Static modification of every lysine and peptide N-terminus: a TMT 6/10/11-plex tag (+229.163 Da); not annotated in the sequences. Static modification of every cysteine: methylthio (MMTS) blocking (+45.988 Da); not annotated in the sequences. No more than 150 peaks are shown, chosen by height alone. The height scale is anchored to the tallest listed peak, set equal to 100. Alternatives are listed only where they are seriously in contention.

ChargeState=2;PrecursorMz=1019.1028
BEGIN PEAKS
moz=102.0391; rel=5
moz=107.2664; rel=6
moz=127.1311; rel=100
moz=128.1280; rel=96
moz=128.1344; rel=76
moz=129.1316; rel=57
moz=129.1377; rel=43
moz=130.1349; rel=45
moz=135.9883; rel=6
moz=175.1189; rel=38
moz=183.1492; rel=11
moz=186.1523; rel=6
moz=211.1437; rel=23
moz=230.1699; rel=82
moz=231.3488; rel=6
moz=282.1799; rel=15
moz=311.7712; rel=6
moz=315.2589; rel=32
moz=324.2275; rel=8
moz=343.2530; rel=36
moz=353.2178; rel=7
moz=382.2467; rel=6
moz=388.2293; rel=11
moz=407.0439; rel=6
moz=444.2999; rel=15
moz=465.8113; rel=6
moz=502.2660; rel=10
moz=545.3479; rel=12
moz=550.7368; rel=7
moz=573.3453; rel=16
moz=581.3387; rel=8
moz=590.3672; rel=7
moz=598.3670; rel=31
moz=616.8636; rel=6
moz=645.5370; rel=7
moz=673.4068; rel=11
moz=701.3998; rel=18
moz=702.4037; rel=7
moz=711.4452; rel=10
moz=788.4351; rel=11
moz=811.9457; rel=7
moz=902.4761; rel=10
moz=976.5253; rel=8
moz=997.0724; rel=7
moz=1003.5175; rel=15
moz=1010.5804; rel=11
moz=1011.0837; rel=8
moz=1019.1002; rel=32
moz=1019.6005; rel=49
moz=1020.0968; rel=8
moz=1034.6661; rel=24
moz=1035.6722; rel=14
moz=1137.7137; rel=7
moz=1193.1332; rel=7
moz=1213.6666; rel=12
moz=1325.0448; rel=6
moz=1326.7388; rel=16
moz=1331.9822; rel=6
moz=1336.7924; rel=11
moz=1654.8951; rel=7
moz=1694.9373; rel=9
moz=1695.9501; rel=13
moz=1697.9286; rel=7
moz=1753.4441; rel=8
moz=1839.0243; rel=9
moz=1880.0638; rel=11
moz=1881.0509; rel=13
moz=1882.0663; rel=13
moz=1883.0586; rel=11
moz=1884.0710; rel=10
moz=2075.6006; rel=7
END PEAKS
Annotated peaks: 175.1189 is y1, 388.2293 is y4, 598.3670 is y6, 711.4452 is y7, 1034.6661 is y10, 1336.7924 is y13, 1694.9373 is y16, 343.2530 is b1, 444.2999 is b2, 573.3453 is b3, 701.3998 is b4, 788.4351 is b5, 902.4761 is b6, 1003.5175 is b7, 1213.6666 is b9, 1326.7388 is b10, 581.3387 is y6-NH3, 616.8636 is y12-NH3 2+, 315.2589 is a1, 545.3479 is a3, 673.4068 is a4, 1010.5804 is parent-NH3 2+, 1019.1002 is parent 2+, 183.1492 is PL-CO internal, 211.1437 is PL internal, 282.1799 is PLA internal, 324.2275 is PLL internal, 353.2178 is PLAA internal, 230.1699 is whole tag, 127.1311 is reporter, 128.1280 is reporter, 128.1344 is reporter, 129.1316 is reporter, 129.1377 is reporter, 130.1349 is reporter, 702.4037 is b4 isotope, 1011.0837 is parent-NH3 2+ isotope, 1019.6005 is parent 2+ isotope, 1020.0968 is parent 2+ 2nd isotope, 1035.6722 is y10 isotope, 1695.9501 is y16 isotope
Top hit: LTEQSNTPLLLPLAAAR
Probability correct: 99%
Alternatives: -
Modifications: only the fixed ones; Chemical formula: C88[13C]4H158N23[15N]O27; Monoisotopic mass: 2036.1833 Da; Mass error: +3.8 ppm; Explained intensity: 82%; Bonds covered: 12 of 16; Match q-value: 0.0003; Species: Oryctolagus cuniculus; Neutral mass: 2036.191 Da

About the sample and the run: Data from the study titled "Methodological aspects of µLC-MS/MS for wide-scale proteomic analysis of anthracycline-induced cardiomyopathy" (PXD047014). This one is from Oryctolagus cuniculus. Sample details: strain: New Zealand White; material: left ventricular myocardium; tmt channels: daunorubicin-treated and saline control, 3 animals each. Proteolysis was carried out with trypsin. Mass spectrometer: Q Exactive. Fragmentation method: HCD.